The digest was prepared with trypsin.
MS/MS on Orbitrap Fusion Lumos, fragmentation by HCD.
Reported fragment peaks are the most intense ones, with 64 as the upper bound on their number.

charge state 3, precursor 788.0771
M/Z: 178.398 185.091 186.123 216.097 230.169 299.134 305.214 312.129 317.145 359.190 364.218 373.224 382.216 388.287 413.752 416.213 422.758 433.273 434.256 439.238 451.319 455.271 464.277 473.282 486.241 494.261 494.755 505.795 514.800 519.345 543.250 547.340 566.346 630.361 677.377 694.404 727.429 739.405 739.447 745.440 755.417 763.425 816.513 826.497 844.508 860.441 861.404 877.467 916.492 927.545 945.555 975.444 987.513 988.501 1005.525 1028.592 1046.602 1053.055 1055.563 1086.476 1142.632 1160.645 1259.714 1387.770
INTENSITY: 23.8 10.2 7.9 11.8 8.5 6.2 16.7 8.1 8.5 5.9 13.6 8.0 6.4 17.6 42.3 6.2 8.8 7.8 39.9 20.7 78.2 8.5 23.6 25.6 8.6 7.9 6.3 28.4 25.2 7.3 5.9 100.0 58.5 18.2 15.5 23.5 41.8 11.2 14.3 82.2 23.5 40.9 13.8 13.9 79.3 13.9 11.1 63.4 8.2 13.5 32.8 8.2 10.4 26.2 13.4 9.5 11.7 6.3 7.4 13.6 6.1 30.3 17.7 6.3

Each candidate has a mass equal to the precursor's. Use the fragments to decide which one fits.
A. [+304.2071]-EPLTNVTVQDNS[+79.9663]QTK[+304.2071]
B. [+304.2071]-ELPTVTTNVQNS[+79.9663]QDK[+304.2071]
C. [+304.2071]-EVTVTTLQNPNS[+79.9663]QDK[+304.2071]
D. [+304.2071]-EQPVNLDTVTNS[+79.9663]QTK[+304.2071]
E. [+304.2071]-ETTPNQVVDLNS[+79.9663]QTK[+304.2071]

B, i.e. [+304.2071]-ELPTVTTNVQNS[+79.9663]QDK[+304.2071]. How many b and y ions does each candidate match? 3 for A, 14 for B, 7 for C, 2 for D and 2 for E.

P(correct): 0.99
Annotated peaks:
547.340 b2
745.440 b4
844.508 b5
451.319 y1
877.467 y5-H3PO4
566.346 y2
727.429 b4-H2O
763.425 y4-H3PO4
434.256 b1
945.555 b6
1160.645 b8
694.404 y3
755.417 p-H3PO4^3
439.238 y5-H3PO4^2
1259.714 b9
305.214 intact tag
677.377 y3-NH3
826.497 b5-H2O
816.513 a5
1086.476 y6-NH3
927.545 b6-H2O
1005.525 y6-H3PO4
216.097 int. TN
1046.602 b7
861.404 y4
1028.592 b7-H2O
317.145 int. TTN
975.444 y5
519.345 a2
382.216 y4-H3PO4^2
1387.770 b10
299.134 int. TTN-H2O
416.213 int. VTTN
1142.632 b8-H2O
543.250 y6-H2O^2